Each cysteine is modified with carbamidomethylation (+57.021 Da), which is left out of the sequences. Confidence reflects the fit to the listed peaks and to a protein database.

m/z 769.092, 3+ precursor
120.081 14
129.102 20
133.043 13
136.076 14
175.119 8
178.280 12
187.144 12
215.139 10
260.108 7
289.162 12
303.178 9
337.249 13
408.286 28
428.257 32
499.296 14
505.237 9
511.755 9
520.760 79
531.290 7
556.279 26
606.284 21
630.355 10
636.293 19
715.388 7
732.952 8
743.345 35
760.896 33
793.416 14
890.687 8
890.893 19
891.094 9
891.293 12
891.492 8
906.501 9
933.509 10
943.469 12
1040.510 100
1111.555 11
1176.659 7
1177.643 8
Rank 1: TLPLLFLNLGGEMLYVLDQR (90%)
Molecular formula: C107H173N25O29S | Monoisotopic mass: 2304.2552 Da | Bonds covered: 7 of 19 | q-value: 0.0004 | Protein: Protein OSCP1 (Oscp1, Q8BHW2) | Protein positions: 5-24 | Residues the ladder does not order: T1-L2, P3-M13, L17-D18
Marked peaks: y1 = 175.119; y2 = 303.178; y4 = 531.290; y5 = 630.355; y6 = 793.416; y7 = 906.501; b2 = 215.139; a2 = 187.144; Imm-F = 120.081; Imm-Y = 136.076

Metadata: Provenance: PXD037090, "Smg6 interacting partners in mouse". Derived from Mus musculus. Sample conditions: material: chromatoid body from testis; genotype: control (Smg6 floxed, Ngn3-Cre negative); extract: DDX4 immunoprecipitation (chromatoid body isolation). The protease used was trypsin. MS/MS on LTQ Orbitrap Elite, fragmentation by HCD.